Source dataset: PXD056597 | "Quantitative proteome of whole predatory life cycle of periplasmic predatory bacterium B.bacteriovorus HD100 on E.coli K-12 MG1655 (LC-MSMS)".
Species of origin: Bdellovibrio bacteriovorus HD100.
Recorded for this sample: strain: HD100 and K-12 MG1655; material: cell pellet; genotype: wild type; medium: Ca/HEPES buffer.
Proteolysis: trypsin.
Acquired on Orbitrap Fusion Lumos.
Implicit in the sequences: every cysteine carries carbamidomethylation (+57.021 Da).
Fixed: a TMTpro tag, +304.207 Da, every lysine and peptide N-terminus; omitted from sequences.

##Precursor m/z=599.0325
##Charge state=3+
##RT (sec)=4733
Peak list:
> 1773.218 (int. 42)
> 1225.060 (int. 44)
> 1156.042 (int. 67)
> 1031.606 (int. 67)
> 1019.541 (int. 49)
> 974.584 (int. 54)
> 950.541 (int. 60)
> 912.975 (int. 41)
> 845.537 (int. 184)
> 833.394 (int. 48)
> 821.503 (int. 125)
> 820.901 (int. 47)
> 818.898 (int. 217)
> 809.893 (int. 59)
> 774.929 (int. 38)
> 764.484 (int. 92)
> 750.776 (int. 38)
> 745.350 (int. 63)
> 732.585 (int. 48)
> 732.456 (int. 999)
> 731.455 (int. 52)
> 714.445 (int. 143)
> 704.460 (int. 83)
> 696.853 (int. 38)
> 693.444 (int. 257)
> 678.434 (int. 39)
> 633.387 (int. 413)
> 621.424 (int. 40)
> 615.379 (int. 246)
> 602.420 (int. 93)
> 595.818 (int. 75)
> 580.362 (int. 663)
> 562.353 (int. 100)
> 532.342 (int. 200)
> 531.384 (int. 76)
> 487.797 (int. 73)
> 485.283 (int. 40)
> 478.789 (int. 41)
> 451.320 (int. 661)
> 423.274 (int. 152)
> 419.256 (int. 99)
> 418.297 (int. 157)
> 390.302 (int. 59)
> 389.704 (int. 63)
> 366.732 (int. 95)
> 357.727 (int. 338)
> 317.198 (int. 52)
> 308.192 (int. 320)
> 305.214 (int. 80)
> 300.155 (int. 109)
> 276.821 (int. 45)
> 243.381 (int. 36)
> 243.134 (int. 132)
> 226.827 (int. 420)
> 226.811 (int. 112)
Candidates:
1. NITVIEGALEK (99%)
Mods: only the fixed ones; Precursor mass error: +0.5 ppm; Intensity explained: 60%; Observed mass: 1794.076 Da
Marked peaks:
243.134 → int IE
300.155 → int IEG
305.214 → tag ion
419.256 → b(1)
451.320 → y(1)
532.342 → b(2)
562.353 → y(2)-18
580.362 → y(2)
615.379 → b(3)-18
633.387 → b(3)
693.444 → y(3)
704.460 → a(4)
714.445 → b(4)-18
732.456 → b(4)
764.484 → y(4)
821.503 → y(5)
845.537 → b(5)
950.541 → y(6)
974.584 → b(6)
1031.606 → b(7)